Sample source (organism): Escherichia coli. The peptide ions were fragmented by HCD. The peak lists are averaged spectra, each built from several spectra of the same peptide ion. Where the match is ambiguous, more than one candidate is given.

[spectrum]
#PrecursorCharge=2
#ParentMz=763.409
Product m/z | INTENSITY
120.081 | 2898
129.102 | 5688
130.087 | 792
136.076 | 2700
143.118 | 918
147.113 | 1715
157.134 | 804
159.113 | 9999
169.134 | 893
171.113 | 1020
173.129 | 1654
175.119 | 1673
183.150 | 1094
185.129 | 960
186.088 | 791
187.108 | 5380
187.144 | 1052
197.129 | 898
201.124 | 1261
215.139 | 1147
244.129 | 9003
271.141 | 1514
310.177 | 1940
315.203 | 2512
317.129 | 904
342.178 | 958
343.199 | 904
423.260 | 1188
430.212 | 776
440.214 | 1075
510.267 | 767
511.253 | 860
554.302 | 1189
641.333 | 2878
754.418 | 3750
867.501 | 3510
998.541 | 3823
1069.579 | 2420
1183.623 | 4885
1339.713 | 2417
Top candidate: SVGVNAMILSMLYK
Conf.: 99%
Modified residues: none
Formula: C68H116N16O19S2
Explained intensity: 85%
Backbone bonds with an ion: 12 of 13
Protein's organism: Escherichia coli
Residues whose order the peaks leave open: S1-V2
Assignments: 147.113 is y1 | 310.177 is y2 | 423.260 is y3 | 554.302 is y4 | 641.333 is y5 | 754.418 is y6 | 867.501 is y7 | 998.541 is y8 | 1069.579 is y9 | 1183.623 is y10 | 1339.713 is y12 | 187.108 is b2 | 244.129 is b3 | 343.199 is b4 | 129.102 is y1-H2O | 130.087 is y1-NH3 | 440.214 is b5-NH3 | 510.267 is b6-H2O | 511.253 is b6-NH3 | 159.113 is a2 | 315.203 is a4 | 173.129 is internal LS-CO | 186.088 is internal NA | 201.124 is internal LS | 271.141 is internal GVN | 317.129 is internal NAM | 342.178 is internal GVNA | 430.212 is internal NAMI | 136.076 is immonium Y